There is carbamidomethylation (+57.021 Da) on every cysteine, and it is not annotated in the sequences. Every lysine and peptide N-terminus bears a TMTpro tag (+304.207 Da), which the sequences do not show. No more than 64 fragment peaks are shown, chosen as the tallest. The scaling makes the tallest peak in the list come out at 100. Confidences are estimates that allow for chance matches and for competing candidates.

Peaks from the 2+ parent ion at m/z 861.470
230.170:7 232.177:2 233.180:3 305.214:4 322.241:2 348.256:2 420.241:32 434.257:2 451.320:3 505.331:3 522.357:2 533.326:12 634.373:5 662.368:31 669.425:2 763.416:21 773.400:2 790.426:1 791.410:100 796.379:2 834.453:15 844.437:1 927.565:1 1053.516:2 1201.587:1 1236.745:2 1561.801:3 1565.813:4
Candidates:
#1 EGW[Trp->Kynurenin]DSGIFAK: 40%
Neutral mass: 1720.925 Da
Peak labels: y1 = 451.320 | y2 = 522.357 | y3 = 669.425 | b1 = 434.257 | b4 = 796.379 | b7 = 1053.516 | y2-NH3 = 505.331 | whole tag = 305.214

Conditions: Sample: Python bivittatus. Conditions of this sample: material: heart ventricle tissue; mixed: pooled feeding timepoints (TMT multiplex). Proteolysis was carried out with trypsin. The experiment used Q Exactive HF-X as its mass spectrometer. Where isotope peaks gave a fragment's charge, it was converted to its singly charged m/z.